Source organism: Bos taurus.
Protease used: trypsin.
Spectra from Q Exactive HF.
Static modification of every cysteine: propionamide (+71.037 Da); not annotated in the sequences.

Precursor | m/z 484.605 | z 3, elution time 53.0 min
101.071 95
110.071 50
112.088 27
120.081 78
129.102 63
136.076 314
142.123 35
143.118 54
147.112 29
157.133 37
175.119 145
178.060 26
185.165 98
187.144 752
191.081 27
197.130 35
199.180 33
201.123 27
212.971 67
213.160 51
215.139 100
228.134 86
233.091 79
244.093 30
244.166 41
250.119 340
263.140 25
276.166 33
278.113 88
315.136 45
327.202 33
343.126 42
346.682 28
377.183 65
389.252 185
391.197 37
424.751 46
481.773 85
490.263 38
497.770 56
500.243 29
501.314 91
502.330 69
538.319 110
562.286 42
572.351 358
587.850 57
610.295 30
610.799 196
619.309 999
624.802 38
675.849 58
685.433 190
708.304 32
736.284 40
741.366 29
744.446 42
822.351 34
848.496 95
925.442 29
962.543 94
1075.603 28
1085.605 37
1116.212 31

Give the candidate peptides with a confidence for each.
1) NYVLNYLATRPK [0.99]

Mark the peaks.
147.112: y1 | 244.166: y2 | 501.314: y4 | 572.351: y5 | 685.433: y6 | 848.496: y7 | 424.751: y7^2+ | 962.543: y8 | 481.773: y8^2+ | 538.319: y9^2+ | 587.850: y10^2+ | 278.113: b2 | 377.183: b3 | 490.263: b4 | 129.102: y1-H2O | 250.119: a2 | 327.202: int. VLN | 391.197: int. LNY | 112.088: immonium R-NH3 | 136.076: immonium Y

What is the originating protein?
Exportin 7 (XPO7, A0A3Q1MPR1), residues 89 to 100.

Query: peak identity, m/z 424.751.
What appears at m/z 424.751 is y7^2+, namely the last 7 residues (YLATRPK), charge 2+.

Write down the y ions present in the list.
y1, y2, y4, y5, y6, y7, y8, y9 and y10.

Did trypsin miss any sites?
No, none.